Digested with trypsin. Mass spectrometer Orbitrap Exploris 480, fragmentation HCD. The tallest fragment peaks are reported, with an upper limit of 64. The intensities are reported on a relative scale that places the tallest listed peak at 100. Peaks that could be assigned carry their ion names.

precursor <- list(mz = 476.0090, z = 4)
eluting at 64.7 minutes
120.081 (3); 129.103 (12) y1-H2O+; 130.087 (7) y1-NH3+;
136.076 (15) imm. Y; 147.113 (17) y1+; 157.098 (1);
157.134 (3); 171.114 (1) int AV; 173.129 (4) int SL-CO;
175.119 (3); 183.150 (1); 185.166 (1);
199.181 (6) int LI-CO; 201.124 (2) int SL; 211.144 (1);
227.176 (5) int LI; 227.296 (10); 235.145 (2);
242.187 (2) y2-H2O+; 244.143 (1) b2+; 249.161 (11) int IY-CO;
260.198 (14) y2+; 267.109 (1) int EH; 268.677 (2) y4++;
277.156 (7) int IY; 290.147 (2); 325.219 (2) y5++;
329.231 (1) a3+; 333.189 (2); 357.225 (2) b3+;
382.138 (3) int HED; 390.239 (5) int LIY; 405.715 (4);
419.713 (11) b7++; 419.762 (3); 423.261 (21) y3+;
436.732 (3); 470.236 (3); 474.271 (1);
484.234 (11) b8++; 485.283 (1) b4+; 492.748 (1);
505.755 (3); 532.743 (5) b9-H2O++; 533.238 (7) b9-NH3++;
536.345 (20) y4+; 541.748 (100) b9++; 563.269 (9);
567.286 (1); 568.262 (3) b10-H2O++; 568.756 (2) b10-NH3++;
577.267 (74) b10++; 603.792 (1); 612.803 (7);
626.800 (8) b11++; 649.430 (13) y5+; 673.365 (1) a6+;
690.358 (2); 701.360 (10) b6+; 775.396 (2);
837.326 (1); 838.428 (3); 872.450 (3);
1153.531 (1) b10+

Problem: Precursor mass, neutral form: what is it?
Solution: (m/z − 1.00728) × 4 = 1900.007 Da.

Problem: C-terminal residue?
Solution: Lysine (K)

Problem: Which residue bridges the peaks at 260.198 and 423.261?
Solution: Gap: 163.063 | Match: tyrosine (Y) | Residue mass: 163.063

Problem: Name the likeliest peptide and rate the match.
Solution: RSLQSEHEDAVLIYLK (almost certain)

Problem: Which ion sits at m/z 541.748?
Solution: The peak at m/z 541.748 is the ion b9++, which here means the first 9 residues (RSLQSEHED), charge 2+.